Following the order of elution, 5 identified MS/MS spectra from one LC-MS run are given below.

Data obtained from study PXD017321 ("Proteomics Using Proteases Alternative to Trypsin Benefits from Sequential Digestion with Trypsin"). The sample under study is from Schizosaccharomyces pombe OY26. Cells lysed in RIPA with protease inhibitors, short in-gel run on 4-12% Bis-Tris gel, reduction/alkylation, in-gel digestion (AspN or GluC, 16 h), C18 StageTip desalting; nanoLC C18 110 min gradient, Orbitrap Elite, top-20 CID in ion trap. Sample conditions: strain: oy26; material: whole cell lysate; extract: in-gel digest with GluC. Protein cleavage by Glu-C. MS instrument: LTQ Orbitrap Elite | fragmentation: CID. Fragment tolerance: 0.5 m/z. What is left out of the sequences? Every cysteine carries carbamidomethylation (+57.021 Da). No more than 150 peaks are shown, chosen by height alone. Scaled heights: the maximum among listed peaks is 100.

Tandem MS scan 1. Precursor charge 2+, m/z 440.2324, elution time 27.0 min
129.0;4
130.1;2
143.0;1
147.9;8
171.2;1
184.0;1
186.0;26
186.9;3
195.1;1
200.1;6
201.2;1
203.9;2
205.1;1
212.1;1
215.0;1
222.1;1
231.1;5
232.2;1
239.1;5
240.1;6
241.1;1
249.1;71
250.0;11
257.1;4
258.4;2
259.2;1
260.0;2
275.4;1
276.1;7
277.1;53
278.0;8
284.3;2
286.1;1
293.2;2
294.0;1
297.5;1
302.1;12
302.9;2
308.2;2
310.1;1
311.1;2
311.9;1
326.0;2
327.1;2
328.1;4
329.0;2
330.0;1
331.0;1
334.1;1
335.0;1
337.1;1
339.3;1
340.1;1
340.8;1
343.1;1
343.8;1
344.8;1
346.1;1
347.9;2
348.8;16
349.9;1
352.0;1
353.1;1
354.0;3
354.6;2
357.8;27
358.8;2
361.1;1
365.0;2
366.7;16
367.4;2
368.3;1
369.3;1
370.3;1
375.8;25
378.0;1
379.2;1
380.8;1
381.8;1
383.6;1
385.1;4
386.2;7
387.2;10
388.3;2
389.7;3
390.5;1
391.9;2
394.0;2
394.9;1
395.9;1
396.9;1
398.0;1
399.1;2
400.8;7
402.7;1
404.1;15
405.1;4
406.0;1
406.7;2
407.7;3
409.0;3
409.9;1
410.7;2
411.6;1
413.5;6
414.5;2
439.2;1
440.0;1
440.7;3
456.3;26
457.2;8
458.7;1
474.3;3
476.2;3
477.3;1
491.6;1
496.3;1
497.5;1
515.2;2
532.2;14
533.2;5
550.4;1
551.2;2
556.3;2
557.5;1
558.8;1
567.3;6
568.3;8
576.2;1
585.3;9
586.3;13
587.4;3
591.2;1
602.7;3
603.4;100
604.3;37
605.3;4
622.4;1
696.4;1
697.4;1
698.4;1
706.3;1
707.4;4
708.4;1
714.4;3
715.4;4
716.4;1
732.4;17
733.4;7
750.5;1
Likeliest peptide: FEAKQKE
Chance of being right: 0.99
Modified residues: none
Cleavages seen: 5 of 6
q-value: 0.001
Neutral mass: 878.450 Da
Stretches of unproven order: F1-E2
Fragment annotation:
y5	603.4
a2	249.1
b2	277.1
y6-H2O^2+ or b6-H2O^2+	357.8
y6 or b6	732.4
y6^2+ or b6^2+	366.7
y3	404.1
y4	532.2
b5-H2O or y5-NH3	586.3
y5^2+	302.1
y3-NH3	387.2
y5-H2O	585.3
y1	147.9
y3-H2O	386.2
y2	276.1
y4 iso1	533.2
y3 iso1	405.1
b4	476.2
y3-NH3 iso1	388.3
b4 iso1	477.3

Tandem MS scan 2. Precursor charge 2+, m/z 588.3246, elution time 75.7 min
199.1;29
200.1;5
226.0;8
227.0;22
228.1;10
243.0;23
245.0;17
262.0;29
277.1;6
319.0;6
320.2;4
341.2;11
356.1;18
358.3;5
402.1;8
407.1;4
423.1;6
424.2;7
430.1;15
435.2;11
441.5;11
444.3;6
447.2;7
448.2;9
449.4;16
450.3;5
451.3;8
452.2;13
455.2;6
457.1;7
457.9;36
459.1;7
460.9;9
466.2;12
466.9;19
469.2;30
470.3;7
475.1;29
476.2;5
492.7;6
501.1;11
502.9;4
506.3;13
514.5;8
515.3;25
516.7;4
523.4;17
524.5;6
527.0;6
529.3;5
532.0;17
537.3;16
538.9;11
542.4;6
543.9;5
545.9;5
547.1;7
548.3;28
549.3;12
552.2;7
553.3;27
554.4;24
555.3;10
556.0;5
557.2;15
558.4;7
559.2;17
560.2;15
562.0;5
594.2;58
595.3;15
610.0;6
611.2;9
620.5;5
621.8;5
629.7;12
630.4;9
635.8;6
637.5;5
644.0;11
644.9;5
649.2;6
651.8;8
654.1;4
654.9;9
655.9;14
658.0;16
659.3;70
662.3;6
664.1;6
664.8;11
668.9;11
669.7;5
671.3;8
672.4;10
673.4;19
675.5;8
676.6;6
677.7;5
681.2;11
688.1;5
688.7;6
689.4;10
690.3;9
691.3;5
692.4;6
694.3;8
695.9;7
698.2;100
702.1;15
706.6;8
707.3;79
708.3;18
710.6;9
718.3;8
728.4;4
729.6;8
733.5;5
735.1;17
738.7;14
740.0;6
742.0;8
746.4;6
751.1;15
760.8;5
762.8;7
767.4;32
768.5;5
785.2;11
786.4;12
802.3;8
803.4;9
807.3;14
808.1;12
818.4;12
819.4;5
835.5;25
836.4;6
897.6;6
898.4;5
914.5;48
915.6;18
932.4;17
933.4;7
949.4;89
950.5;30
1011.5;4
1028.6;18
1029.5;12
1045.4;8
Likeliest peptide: LLNQIKGFNE
Chance of being right: 0.99
Modified residues: none
Cleavages seen: 8 of 9
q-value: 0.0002
Neutral mass: 1174.635 Da
Stretches of unproven order: none
Fragment annotation:
y8	949.4
y6	707.3
y5	594.2
b8	914.5
b8^2+	457.9
b7	767.4
b4	469.2
y8 iso1	950.5
a2	199.1
y2	262.0
y7	835.5
b2	227.0
b9	1028.6
b8 iso1	915.6
y6 iso1	708.3
y2-NH3	245.0
y8-NH3	932.4
y5 iso1	595.3
b4-NH3	452.2
y7-NH3	818.4
b9 iso1	1029.5
y4	466.2
b3	341.2
b4-H2O	451.3
b4 iso1	470.3
y8-NH3 iso1	933.4
b6-H2O	692.4
y7 iso1	836.4
y7-NH3 iso1	819.4
b7 iso1	768.5
b9-NH3	1011.5

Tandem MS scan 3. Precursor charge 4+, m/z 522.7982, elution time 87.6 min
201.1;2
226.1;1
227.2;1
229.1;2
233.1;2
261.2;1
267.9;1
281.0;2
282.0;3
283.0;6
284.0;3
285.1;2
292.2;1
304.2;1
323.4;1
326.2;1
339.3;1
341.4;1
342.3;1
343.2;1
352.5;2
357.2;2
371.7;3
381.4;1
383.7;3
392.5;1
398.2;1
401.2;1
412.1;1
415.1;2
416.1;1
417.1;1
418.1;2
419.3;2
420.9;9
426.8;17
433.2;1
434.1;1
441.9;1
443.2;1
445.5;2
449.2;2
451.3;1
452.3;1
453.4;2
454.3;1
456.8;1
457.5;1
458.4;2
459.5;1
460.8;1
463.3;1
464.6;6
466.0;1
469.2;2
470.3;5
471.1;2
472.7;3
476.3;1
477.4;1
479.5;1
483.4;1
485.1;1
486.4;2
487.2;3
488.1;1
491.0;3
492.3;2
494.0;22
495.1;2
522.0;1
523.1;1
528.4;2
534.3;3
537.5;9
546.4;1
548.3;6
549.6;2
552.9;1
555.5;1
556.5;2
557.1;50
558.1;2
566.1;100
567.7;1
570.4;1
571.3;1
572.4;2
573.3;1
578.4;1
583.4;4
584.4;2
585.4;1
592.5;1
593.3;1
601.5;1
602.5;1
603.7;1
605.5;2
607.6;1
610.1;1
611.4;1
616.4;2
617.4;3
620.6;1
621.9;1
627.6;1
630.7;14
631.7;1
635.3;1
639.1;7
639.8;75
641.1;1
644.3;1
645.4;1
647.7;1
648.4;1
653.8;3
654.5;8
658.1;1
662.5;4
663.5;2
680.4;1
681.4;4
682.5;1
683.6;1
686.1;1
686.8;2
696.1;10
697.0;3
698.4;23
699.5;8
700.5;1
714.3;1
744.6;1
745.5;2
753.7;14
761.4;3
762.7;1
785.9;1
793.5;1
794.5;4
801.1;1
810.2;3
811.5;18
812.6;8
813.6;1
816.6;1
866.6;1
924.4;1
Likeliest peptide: KLDLLDLFGSPKVKTERE
Chance of being right: 0.99
Modified residues: none
Cleavages seen: 10 of 17
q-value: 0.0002
Neutral mass: 2087.164 Da
Stretches of unproven order: K1-L4, P11-K12, T15-E18
Fragment annotation:
y10^2+	566.1
y11^2+	639.8
y10-H2O^2+	557.1
b6	698.4
y8^2+	494.0
b7	811.5
y11^3+	426.8
y13^2+	753.7
y11-H2O^2+ or y11-NH3^2+	630.7
y12^2+	696.1
y9^2+	537.5
y11-H2O^3+ or y11-NH3^3+	420.9
b7 iso1	812.6
b6 iso1	699.5
b4	470.3
y5	662.5
b6-NH3	681.4
b5	583.4
b7-NH3	794.5
y6	761.4
y4	534.3
y5 iso1	663.5
b5 iso1	584.4
b6-NH3 iso1	682.5

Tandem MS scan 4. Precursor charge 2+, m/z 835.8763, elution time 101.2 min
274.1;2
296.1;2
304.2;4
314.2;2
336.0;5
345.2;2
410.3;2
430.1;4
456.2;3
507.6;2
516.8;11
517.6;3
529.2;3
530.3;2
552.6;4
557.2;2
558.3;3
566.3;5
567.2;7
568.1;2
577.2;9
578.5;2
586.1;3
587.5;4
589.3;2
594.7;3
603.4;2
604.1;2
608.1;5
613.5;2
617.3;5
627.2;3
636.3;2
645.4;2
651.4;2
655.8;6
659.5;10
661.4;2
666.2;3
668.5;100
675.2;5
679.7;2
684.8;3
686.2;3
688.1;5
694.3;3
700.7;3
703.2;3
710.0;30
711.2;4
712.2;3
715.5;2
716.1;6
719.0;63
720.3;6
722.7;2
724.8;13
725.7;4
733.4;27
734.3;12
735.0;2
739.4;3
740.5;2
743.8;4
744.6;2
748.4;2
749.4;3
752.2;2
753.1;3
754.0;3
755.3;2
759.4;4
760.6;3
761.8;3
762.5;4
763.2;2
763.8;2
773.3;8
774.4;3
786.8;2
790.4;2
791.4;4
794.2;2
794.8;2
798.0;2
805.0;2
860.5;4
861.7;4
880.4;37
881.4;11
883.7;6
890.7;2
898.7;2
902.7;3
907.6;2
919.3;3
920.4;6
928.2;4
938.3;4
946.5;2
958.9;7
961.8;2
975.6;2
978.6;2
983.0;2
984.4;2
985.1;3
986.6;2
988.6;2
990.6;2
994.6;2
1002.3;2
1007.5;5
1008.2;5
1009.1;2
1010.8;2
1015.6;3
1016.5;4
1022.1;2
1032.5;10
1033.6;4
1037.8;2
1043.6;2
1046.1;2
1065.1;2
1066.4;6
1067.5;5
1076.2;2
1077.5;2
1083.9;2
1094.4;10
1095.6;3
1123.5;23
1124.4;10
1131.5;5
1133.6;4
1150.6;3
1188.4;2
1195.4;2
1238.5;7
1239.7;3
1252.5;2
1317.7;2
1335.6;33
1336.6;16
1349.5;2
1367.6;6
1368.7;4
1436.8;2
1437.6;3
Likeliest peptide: SFTPDGWFRTGDVGE
Chance of being right: 0.99
Modified residues: none
Cleavages seen: 8 of 14
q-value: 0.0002
Neutral mass: 1669.738 Da
Stretches of unproven order: S1-F2, G6-W7, T10-D12, V13-E15
Fragment annotation:
y12^2+	668.5
y13^2+	719.0
y8	880.4
y12	1335.6
y13-H2O^2+	710.0
y7	733.4
y10	1123.5
y12 iso1	1336.6
b13-H2O^2+	724.8
y7 iso1	734.3
y8 iso1	881.4
y12-H2O^2+	659.5
b9	1094.4
y10 iso1	1124.4
y6	577.2
b7-H2O	773.3
y11	1238.5
b12	1367.6
b8-H2O	920.4
b7	791.4
b8	938.3
y3	304.2
b12 iso1	1368.7
b7-H2O iso1	774.4
b9 iso1	1095.6
y12-H2O	1317.7
b12-H2O	1349.5

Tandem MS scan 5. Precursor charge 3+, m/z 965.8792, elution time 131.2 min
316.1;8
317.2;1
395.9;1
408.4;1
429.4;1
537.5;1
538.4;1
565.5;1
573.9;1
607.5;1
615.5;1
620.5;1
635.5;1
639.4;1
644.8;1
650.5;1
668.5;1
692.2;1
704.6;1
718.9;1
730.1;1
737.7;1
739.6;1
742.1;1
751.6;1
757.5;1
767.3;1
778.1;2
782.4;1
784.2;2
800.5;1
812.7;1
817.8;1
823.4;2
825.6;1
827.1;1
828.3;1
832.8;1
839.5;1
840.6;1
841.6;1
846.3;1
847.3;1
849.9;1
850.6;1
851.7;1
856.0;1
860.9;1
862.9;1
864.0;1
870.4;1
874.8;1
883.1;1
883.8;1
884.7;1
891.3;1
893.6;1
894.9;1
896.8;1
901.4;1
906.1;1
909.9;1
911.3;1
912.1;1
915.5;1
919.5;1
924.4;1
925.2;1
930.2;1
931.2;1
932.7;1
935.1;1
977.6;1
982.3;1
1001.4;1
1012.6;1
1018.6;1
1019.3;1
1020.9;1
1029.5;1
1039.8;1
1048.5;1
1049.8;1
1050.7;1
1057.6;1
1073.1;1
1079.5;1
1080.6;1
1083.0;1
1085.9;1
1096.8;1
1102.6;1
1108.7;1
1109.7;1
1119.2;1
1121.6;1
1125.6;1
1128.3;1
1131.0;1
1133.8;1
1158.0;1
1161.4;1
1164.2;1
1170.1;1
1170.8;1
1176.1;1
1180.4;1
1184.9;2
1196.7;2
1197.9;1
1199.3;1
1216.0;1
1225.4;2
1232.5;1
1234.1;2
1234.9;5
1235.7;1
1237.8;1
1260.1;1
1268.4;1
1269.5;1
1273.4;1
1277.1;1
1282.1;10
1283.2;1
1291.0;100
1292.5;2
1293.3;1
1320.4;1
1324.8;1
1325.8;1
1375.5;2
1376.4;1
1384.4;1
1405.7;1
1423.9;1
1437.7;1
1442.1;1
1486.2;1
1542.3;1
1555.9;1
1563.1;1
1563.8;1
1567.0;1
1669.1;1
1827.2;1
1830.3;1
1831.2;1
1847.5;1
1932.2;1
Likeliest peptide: YKTVSATPAVQLAQIQFPLPTLVIPAE
Chance of being right: 0.90
Modified residues: none
Cleavages seen: 3 of 26
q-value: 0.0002
Neutral mass: 2894.616 Da
Stretches of unproven order: Y1-Q16, F17-V23, P25-E27
Fragment annotation:
b24^2+	1291.0
b24-H2O^2+	1282.1
y3	316.1
b23^2+	1234.1
y11	1196.7
b23-H2O^2+	1225.4
y11 iso1	1197.9